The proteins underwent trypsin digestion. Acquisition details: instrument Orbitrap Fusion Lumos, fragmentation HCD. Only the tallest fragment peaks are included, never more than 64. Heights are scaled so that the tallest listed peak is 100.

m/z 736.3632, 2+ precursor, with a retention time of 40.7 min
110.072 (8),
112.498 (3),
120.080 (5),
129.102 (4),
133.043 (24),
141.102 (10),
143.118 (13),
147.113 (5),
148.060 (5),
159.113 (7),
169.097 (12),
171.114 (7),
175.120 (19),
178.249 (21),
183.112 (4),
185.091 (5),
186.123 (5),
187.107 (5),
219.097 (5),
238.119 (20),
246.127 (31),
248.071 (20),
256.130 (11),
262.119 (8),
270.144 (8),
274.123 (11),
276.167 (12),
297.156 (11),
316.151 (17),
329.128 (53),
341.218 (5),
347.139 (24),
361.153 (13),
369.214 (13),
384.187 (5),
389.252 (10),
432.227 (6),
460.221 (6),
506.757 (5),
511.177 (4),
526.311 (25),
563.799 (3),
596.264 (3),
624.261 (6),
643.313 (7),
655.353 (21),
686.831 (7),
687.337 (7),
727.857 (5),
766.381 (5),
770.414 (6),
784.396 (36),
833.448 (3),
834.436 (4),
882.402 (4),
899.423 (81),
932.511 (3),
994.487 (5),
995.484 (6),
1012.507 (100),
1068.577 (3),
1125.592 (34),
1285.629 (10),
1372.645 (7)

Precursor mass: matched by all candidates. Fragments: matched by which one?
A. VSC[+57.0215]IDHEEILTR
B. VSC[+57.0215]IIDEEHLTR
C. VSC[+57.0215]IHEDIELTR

Choice B, VSC[+57.0215]IIDEEHLTR.

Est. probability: 99%
Peak identities: 110.072 is imm H, 133.043 is imm C(cam), 159.113 is a2, 169.097 is b2-18, 175.120 is y1, 187.107 is b2, 246.127 is internal C[+57.0215]I-28, 248.071 is internal SC[+57.0215], 274.123 is internal C[+57.0215]I, 276.167 is y2, 329.128 is b3-18, 347.139 is b3, 361.153 is internal SC[+57.0215]I, 384.187 is y6-17^2, 389.252 is y3, 432.227 is a4, 460.221 is b4, 506.757 is y8^2, 511.177 is internal DEEH, 526.311 is y4, 643.313 is y10^2, 655.353 is y5, 686.831 is y11^2, 687.337 is y11^2+i, 727.857 is precursor-17^2, 766.381 is y6-18, 784.396 is y6, 882.402 is y7-17, 899.423 is y7, 994.487 is y8-18, 995.484 is y8-17, 1012.507 is y8, 1125.592 is y9, 1285.629 is y10, 1372.645 is y11